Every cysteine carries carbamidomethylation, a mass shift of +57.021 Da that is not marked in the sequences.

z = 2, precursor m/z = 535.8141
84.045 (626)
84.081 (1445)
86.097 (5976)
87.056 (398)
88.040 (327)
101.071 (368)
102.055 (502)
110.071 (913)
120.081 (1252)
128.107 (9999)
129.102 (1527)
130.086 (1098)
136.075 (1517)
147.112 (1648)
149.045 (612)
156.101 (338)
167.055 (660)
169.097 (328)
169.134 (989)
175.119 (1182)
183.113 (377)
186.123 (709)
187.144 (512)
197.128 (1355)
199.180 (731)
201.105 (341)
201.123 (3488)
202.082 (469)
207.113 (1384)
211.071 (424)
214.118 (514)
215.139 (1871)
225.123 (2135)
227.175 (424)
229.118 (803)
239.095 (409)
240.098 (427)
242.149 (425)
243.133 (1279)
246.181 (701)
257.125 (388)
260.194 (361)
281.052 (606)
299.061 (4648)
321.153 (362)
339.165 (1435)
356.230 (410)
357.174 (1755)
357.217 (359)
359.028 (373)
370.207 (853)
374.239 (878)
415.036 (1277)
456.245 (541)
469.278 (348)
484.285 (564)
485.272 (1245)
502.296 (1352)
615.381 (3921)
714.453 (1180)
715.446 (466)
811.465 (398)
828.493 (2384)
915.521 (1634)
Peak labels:
147.11  y1
246.18  y2
374.24  y3
502.30  y4
615.38  y5
714.45  y6
828.49  y7
915.52  y8
156.10  b1
243.13  b2
357.17  b3
456.25  b4
129.10  y1-H2O
130.09  y1-NH3
356.23  y3-H2O
484.29  y4-H2O
485.27  y4-NH3
811.47  y7-NH3
225.12  b2-H2O
339.17  b3-H2O
128.11  a1
215.14  a2
186.12  int NV-CO
202.08  int SN
214.12  int NV
242.15  int LQ
257.13  int QQ
370.21  int LQQ
469.28  int VLQQ
84.05  immonium Q-NH3
84.08  immonium K-NH3
86.10  immonium L/I
87.06  immonium N
101.07  immonium Q
Proposed peptide: [+42.0106]-LSNVLQQVK [fairly confident]
Formula: C47H83N13O15; Monoisotopic mass: 1069.6132 Da; Precursor error: +0.5 ppm; Explained intensity: 65%; Bonds covered: 8 of 8; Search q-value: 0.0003; Protein: Apolipoprotein B-100 (APOB, P04114); Protein positions: 2377-2385; Protein's organism: Homo sapiens; Stretches of unproven order: none

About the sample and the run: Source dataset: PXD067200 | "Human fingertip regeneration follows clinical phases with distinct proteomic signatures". Species of origin: Homo sapiens. Conditions of this sample: material: wound fluid; clinical group: fingertip amputation wound; treatment: silicone finger cap. The proteins underwent trypsin digestion. Instrument used: Q Exactive HF.